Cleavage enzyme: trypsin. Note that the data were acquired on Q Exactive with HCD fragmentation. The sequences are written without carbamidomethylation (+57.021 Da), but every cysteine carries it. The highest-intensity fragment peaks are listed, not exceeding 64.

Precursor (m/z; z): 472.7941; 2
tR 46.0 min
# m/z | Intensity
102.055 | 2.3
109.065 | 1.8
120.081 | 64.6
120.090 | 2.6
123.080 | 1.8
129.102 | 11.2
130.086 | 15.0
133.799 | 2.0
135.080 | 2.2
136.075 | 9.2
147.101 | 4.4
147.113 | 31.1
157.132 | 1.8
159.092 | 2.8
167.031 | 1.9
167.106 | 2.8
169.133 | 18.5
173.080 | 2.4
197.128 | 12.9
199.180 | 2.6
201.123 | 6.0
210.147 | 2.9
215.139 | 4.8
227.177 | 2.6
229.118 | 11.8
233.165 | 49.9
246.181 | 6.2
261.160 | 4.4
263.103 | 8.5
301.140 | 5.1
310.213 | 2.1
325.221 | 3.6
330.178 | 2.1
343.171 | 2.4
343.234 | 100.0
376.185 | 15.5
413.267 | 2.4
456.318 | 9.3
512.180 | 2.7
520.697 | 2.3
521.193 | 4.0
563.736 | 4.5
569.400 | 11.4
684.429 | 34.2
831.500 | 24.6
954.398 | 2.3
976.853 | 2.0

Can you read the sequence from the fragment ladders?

Given a precursor m/z of 472.7941 and a charge of 2+, the neutral mass equals 943.574 Da.

The y ions, taken from the C-terminus, build up from water plus a proton (19.018):
y1 147.113: +128.095 = K
y2 246.181: +99.068 = V
y3 343.234: +97.053 = P
y4 456.318: +113.084 = L/I
y5 569.400: +113.082 = L/I
y6 684.429: +115.029 = D
y7 831.500: +147.071 = F
Last y -> MH+ (whole peptide): 113.08 = L/I

Here is the b series, read from the N-terminus and starting from a proton (1.007):
b2 261.160: +260.153 = possibly F + L/I (order not shown)
b3 376.185: +115.025 = D

The peptide that matches is IFDLLPVK, with a calculated mass of 943.574 Da. The ladders do not distinguish L from I.

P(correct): 0.99
Ion assignments: 120.081 (immonium F) | 129.102 (y1-H2O) | 130.086 (y1-NH3) | 147.113 (y1) | 169.133 (internal PV-CO) | 197.128 (internal PV) | 199.180 (internal LL-CO) | 201.123 (internal DL-CO) | 227.177 (internal LL) | 229.118 (internal DL) | 233.165 (a2) | 246.181 (y2) | 261.160 (b2) | 263.103 (internal FD) | 310.213 (internal LPV) | 325.221 (y3-H2O) | 343.234 (y3) | 376.185 (b3) | 456.318 (y4) | 569.400 (y5) | 684.429 (y6) | 831.500 (y7)